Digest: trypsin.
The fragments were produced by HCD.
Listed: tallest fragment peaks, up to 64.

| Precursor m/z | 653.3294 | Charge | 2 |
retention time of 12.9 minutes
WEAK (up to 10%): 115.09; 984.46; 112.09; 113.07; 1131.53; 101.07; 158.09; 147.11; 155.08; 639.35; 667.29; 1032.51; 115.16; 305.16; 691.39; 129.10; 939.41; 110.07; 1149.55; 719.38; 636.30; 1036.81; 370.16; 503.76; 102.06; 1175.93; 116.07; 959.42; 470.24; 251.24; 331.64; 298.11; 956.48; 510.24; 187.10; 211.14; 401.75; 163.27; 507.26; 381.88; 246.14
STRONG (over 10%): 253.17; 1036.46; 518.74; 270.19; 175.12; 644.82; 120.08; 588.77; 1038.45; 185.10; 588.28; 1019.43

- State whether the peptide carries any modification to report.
  Yes, the peptide bears carbamidomethylation on C7.

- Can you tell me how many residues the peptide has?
  Length: 11 residues.

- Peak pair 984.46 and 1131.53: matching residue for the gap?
  Between the peaks lies a gap of 147.07, matching phenylalanine (F), for which the residue mass is 147.07.

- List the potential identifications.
  IRPGSQC[Carbamidomethyl]GQFR (prob. 99%)

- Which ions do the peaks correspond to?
  253.17 b2-NH3, 1036.46 y9, 518.74 y9 2+, 270.19 b2, 175.12 y1, 644.82 p-NH3 2+, 120.08 immonium F, 588.28 y10-NH3 2+, 1019.43 y9-NH3, 984.46 b9, 112.09 immonium R-NH3, 1131.53 b10, 101.07 immonium Q, 158.09 y1-NH3, 155.08 int. PG, 639.35 b6, 667.29 y5, 305.16 y2-NH3, 939.41 y8, 956.48 a9, 507.26 y4

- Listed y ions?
  y1, y4, y5, y8 and y9.

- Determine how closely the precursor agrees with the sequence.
  +2.6 ppm, based on a calculated m/z of 653.3277.

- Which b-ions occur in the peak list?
  b2, b6, b9 and b10.